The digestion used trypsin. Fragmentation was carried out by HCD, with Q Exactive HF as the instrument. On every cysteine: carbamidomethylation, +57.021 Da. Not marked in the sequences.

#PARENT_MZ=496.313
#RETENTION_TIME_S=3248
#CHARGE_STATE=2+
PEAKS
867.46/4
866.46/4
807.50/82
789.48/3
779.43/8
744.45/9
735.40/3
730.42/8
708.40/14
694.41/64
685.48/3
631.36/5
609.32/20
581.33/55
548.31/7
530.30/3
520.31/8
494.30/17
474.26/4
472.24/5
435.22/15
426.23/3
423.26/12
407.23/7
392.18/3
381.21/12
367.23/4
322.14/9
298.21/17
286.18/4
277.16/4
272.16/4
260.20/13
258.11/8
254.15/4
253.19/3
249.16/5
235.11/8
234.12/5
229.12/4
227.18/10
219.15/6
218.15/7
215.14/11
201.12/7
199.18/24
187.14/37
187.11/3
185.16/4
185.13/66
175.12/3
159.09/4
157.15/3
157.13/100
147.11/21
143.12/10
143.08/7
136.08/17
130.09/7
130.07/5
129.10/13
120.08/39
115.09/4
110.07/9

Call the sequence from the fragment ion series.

The precursor m/z of 496.313 at charge 2+ translates to a neutral mass of 990.611 Da.

y ladder from the C-terminus, baseline water + proton = 19.018:
y1 147.11: +128.09 = K
y2 260.20: +113.09 = L/I
y3 423.26: +163.06 = Y
y4 494.30: +71.04 = A
y5 581.33: +87.03 = S
y6 694.41: +113.08 = L/I
y7 807.50: +113.09 = L/I
From the last y ion to the whole peptide (MH+): 184.12 = a gap, perhaps A + L/I

b fragments, read from the N-terminus, starting with one proton (1.007):
b2 185.13: +184.12 = a gap, perhaps A + L/I
b3 298.21: +113.08 = L/I

The steps fix <gap 184.12>LLSAYLK, where a mass stands for residues that they leave open. Any L could be I.

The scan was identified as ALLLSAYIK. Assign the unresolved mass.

184.12: AL, 184.121 by calculation
Calculated mass 990.611 Da; observed 990.611 Da.

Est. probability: 99%
Fragment assignments:
129.10  y1-H2O
130.09  y1-NH3
136.08  imm Y
147.11  y1
157.13  a2
185.13  b2
199.18  int LL-CO
201.12  int LS
227.18  int LL
235.11  int AY
249.16  int YI-CO
254.15  int LSA-H2O
260.20  y2
272.16  int LSA
277.16  int YI
298.21  b3
322.14  int SAY
423.26  y3
435.22  int LSAY
494.30  y4
581.33  y5
694.41  y6
789.48  y7-H2O
807.50  y7